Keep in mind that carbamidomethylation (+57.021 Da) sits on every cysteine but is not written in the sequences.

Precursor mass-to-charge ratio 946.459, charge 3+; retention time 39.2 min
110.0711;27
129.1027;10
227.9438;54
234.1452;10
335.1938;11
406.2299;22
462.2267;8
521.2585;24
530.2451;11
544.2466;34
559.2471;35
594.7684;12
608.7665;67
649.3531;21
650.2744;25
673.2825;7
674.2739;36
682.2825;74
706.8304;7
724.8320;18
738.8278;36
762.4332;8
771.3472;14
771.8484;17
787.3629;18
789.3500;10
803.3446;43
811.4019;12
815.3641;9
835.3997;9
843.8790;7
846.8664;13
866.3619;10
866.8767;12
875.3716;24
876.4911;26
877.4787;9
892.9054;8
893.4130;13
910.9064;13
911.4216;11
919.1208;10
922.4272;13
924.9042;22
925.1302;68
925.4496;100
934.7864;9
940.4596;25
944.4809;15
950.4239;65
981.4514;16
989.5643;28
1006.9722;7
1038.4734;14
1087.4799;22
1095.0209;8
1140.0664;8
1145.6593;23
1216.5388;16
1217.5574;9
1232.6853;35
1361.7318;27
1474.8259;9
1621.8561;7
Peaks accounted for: y2 +SK = 234.1452; y3 +T = 335.1938; y4 +A = 406.2299; y5 +D = 521.2585; y6 +K = 649.3531; y7 +L = 762.4332; y8 +N = 876.4911; y9 +I = 989.5643; y11 +GV = 1145.6593; y12 +S = 1232.6853; y13 +E = 1361.7318; y14 +I = 1474.8259; y15 +M[Oxidation] = 1621.8561; y17^2 +HE = 944.4809; y20^2 +DLY = 1140.0664; b5 = 559.2471; b6 +D = 674.2739; b7 +L = 787.3629; b8 +Y = 950.4239; b9 +H = 1087.4799; b9^2 = 544.2466; b10 +E = 1216.5388; b10^2 = 608.7665; b11^2 +M[Oxidation] = 682.2825; b12^2 +I = 738.8278; b13^2 +E = 803.3446; b14^2 +S = 846.8664; b15^2 +G = 875.3716; b16^2 +V = 924.9042; b17^2 +I = 981.4514; b18^2 +N = 1038.4734; b19^2 +L = 1095.0209; y1-18 = 129.1027; b11-18^2 = 673.2825; b15-18^2 = 866.3619; a8 = 922.4272; parent-64^3 = 925.1302; parent-18^3 = 940.4596; immonium H = 110.0711
Best match: TREGN[Deamidated]DLYHEM[Oxidation]IESGVINLKDATSK - probable
Share of listed intensity explained: 70%; Cleavages seen: 19 of 24; Neutral mass: 2836.355 Da; Residues the ladder does not order: T1-N5, S24-K25

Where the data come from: The study covers Mus musculus and Heterocephalus glaber. Tissue homogenized in RIPA, SDS-PAGE, gel bands (22-65 kDa) excised, reduced, alkylated, trypsin digested, StageTip cleanup; nanoLC C18 on Orbitrap Exploris 480 with FAIMS (-40/-60 V), DDA top 12. Sample conditions: extract: in-gel tryptic digest. The sample was digested using trypsin. How were the spectra acquired? On Orbitrap Exploris 480, using HCD.